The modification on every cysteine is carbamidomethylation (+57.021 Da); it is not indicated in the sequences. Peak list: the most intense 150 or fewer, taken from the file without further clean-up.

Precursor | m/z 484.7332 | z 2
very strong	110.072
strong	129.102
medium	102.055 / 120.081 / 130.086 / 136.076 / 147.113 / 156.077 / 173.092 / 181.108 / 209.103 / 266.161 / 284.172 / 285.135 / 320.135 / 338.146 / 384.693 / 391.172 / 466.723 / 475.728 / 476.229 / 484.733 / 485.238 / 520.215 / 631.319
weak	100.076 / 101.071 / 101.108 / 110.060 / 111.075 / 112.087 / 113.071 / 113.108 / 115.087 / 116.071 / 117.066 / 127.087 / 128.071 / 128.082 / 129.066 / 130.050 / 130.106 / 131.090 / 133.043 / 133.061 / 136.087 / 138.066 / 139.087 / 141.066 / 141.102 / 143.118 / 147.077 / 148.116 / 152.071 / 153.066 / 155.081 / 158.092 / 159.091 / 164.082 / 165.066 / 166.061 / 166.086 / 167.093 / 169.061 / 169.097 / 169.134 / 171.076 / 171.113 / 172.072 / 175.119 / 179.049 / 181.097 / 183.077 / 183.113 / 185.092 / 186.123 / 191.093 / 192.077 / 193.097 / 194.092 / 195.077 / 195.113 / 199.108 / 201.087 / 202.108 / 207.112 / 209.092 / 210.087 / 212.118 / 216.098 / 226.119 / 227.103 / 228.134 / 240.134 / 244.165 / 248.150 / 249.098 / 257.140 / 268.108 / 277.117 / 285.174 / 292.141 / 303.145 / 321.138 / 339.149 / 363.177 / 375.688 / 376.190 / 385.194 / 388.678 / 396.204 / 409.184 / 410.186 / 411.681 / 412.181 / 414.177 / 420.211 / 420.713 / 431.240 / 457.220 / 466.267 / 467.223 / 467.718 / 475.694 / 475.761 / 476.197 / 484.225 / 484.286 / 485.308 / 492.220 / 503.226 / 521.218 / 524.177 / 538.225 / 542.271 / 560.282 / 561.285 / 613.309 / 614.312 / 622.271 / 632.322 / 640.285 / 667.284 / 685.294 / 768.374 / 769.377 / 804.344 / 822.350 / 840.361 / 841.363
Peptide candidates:
1) EAHAEFHK | secure
Mods: none
Elemental formula: C43H61N13O13
Precursor mass error: +0.7 ppm
Explained intensity: 72%
Cleavages seen: 7 of 7
Protein's organism: Brugia malayi
Neutral mass: 967.452 Da
Peak assignments: y1+ = 147.113; y2+ = 284.172; y3+ = 431.240; y4+ = 560.282; y5+ = 631.319; y6+ = 768.374; y6++ = 384.693; y7++ = 420.211; b2+ = 201.087; b3+ = 338.146; b4+ = 409.184; b5+ = 538.225; b6+ = 685.294; b7+ = 822.350; b7++ = 411.681; y1-H2O+ = 129.102; y1-NH3+ = 130.086; y2-H2O+ = 266.161; y4-H2O+ = 542.271; y5-H2O+ = 613.309; y6-H2O++ = 375.688; b2-H2O+ = 183.077; b3-H2O+ = 320.135; b4-H2O+ = 391.172; b5-H2O+ = 520.215; b6-H2O+ = 667.284; b7-H2O+ = 804.344; a1+ = 102.055; a2+ = 173.092; precursor-H2O++ = 475.728; precursor++ = 484.733; int(AH-CO) = 181.108; int(AH) = 209.103; int(FH-CO) = 257.140; int(EF) = 277.117; int(FH) = 285.135; int(EFH) = 414.177; imm. K = 101.108; imm. H = 110.072; imm. F = 120.081; imm. H 13C = 111.075; y1-H2O+ 13C = 130.106; y1-NH3+ 13C = 131.090; y1+ 13C = 148.116; y2+ 13C = 285.174; b3-H2O+ 13C = 321.138; b3+ 13C = 339.149; y6-H2O++ 13C = 376.190; y6++ 13C = 385.194; b4+ 13C = 410.186; b7++ 13C = 412.181; y7++ 13C = 420.713; precursor-H2O++ 13C = 476.229; precursor++ 13C = 485.238; b5-H2O+ 13C = 521.218; y4+ 13C = 561.285; y5-H2O+ 13C = 614.312; y5+ 13C = 632.322; y6+ 13C = 769.377

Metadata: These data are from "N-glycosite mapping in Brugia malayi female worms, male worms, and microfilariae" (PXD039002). The sample was prepared from Brugia malayi. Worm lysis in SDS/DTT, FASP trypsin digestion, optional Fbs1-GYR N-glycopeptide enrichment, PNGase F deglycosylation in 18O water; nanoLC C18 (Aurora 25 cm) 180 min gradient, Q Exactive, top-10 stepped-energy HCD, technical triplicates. Sample details: material: microfilariae; time: microfilariae; treatment: PNGase F deglycosylation in 18O water; extract: total tryptic peptides (no enrichment). For digestion, trypsin was used. The peptide ions were fragmented by HCD; the mass spectrometer was Q Exactive.